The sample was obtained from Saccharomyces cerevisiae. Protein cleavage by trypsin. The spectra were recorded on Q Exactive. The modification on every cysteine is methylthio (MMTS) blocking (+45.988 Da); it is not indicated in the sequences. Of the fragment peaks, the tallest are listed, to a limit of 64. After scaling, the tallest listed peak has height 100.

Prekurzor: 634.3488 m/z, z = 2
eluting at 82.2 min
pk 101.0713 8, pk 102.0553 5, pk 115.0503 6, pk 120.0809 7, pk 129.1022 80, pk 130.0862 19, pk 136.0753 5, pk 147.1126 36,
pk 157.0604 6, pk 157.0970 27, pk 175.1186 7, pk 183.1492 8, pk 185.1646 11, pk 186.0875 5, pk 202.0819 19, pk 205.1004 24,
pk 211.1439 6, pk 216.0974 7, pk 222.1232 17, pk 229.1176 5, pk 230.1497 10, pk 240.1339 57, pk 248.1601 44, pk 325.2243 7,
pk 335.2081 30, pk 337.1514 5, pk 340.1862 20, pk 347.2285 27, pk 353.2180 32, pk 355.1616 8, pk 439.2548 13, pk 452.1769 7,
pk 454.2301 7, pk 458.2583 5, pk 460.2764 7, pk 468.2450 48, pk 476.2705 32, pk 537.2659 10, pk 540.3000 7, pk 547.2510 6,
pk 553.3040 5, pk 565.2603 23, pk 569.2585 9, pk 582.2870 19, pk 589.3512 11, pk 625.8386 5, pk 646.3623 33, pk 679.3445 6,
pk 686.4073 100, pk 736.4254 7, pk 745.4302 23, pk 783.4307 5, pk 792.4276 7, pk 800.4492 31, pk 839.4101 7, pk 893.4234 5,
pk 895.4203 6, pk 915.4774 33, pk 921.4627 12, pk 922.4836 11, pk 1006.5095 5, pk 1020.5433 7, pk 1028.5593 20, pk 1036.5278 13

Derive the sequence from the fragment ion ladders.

The precursor ion at m/z 634.3488 carries charge 2+, so its neutral mass is 1266.683 Da.

y ladder, read from the C-terminal end, beginning with water plus a proton (19.018):
y1 147.1126: +128.0948 = K
y2 248.1601: +101.0475 = T
y3 347.2285: +99.0684 = V
y4 476.2705: +129.0420 = E
y5 589.3512: +113.0807 = L/I
y6 686.4073: +97.0561 = P
y7 800.4492: +114.0419 = N
y8 915.4774: +115.0282 = D
y9 1028.5593: +113.0819 = L/I
Whole peptide (MH+) minus the last y ion: 239.13 = an unresolved gap

b ladder from the N-terminus, baseline proton = 1.007:
b? 240.1339: +239.1266 = an unresolved gap
b? 353.2180: +113.0841 = L/I
b? 468.2450: +115.0270 = D
b? 582.2870: +114.0420 = N
b? 679.3445: +97.0575 = P
b? 792.4276: +113.0831 = L/I
b? 921.4627: +129.0351 = E
b? 1020.5433: +99.0806 = V
From the last b ion to the whole peptide (MH+, less water): 229.14 = perhaps K + T (order unknown)

These singly charged ions give only part of the sequence: <239.1266>LDNPLEVTK. Read L as L or I.

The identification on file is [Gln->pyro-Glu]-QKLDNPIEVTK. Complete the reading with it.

239.1266: [Gln->pyro-Glu]-QK, 239.127 by calculation
Peptide mass: 1266.682 Da (calculated).

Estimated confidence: confident
Assignments: 101.07 imm. Q; 102.06 imm. E; 129.10 y1-H2O+; 130.09 y1-NH3+; 147.11 y1+; 183.15 int PI-CO; 211.14 int PI; 222.12 b2-H2O+; 229.12 int LD; 230.15 y2-H2O+; 240.13 b2+; 248.16 y2+; 325.22 a3+; 335.21 b3-H2O+; 340.19 int PIE; 347.23 y3+; 353.22 b3+; 439.25 int PIEV; 454.23 int NPIE; 458.26 y4-H2O+; 468.25 b4+; 476.27 y4+; 540.30 int PIEVT; 565.26 b5-NH3+; 582.29 b5+; 589.35 y5+; 625.84 prec-NH3++; 679.34 b6+; 686.41 y6+; 783.43 y7-NH3+; 792.43 b7+; 800.45 y7+; 915.48 y8+; 921.46 b8+; 1020.54 b9+; 1028.56 y9+
Further peaks fit a co-eluting peptide: TMNGEYIALEK (2+), giving 460.28 y4+; 736.43 y6+; 922.48 y8+; 1036.53 y9+